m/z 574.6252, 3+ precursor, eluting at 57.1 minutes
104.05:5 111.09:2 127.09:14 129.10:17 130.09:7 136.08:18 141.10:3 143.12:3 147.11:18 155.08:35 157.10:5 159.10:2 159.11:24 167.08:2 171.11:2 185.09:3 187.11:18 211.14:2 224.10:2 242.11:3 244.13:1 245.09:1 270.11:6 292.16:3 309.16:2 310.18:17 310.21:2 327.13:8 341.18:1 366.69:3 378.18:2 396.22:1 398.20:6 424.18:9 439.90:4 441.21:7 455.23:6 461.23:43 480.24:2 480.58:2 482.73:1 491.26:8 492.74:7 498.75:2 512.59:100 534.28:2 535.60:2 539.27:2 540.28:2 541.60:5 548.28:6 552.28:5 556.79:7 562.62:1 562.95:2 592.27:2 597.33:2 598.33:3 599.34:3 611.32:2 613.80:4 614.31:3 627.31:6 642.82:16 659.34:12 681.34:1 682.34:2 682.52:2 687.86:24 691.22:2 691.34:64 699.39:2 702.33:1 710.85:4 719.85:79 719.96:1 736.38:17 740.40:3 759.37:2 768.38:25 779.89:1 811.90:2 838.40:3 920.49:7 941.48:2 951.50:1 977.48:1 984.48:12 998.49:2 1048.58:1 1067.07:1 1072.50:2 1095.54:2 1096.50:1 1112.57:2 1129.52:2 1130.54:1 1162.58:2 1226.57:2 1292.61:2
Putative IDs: {"VSPGPGDKPM[+15.9949]ISVMYK": "99%"}
PTMs: oxidation on M10
Chemical formula: C76H124N18O23S2
Monoisotopic mass: 1720.8528 Da
Error: +0.6 ppm
Bond coverage: 14 of 15
Source protein: Uncharacterized protein (AXG93_3506s1130, A0A176VKF2)
Organism: Marchantia polymorpha
Measured neutral mass: 1720.854 Da
Peak identities: [(104.05, "immonium M"), (127.09, "PG-CO internal"), (129.10, "y1-H2O"), (130.09, "y1-NH3"), (136.08, "immonium Y"), (147.11, "y1"), (155.08, "PG internal"), (157.10, "SP-CO internal"), (159.11, "a2"), (167.08, "SP-H2O internal"), (185.09, "SP internal"), (187.11, "b2"), (224.10, "SPG-H2O internal"), (242.11, "SPG internal"), (244.13, "DK internal"), (245.09, "PM[+15.9949] internal"), (270.11, "PGD internal"), (292.16, "y2-H2O"), (309.16, "PGPG internal"), (310.18, "y2"), (327.13, "GPGD internal"), (341.18, "b4"), (398.20, "PGDK internal"), (424.18, "PGPGD internal"), (441.21, "y3"), (480.24, "y13+++"), (480.58, "y13+++ isotope"), (482.73, "b10-H2O++"), (492.74, "y8++"), (512.59, "y14+++"), (539.27, "b11-H2O++"), (540.28, "y4"), (541.60, "y15+++"), (548.28, "b11++"), (552.28, "PGPGDK internal"), (556.79, "y9++"), (592.27, "b7-H2O"), (614.31, "y10++"), (627.31, "y5"), (642.82, "y11++"), (659.34, "y12-CH4SO++"), (682.34, "y12-H2O++"), (687.86, "y13-CH4SO++"), (691.34, "y12++"), (710.85, "y13-H2O++"), (719.85, "y13++"), (736.38, "y14-CH4SO++"), (740.40, "y6"), (759.37, "y14-H2O++"), (768.38, "y14++"), (811.90, "y15++"), (920.49, "y8-CH4SO"), (984.48, "y8"), (1048.58, "y9-CH4SO"), (1095.54, "b11"), (1112.57, "y9")]

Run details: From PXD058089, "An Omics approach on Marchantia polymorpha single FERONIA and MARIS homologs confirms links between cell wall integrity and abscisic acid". Organism: Marchantia polymorpha. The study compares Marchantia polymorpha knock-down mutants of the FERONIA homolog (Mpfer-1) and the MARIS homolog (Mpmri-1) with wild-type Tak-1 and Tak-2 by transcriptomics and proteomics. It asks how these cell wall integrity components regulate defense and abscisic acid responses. The proteins had been digested by trypsin. The peptide ions were fragmented by HCD; the mass spectrometer was Q Exactive Plus.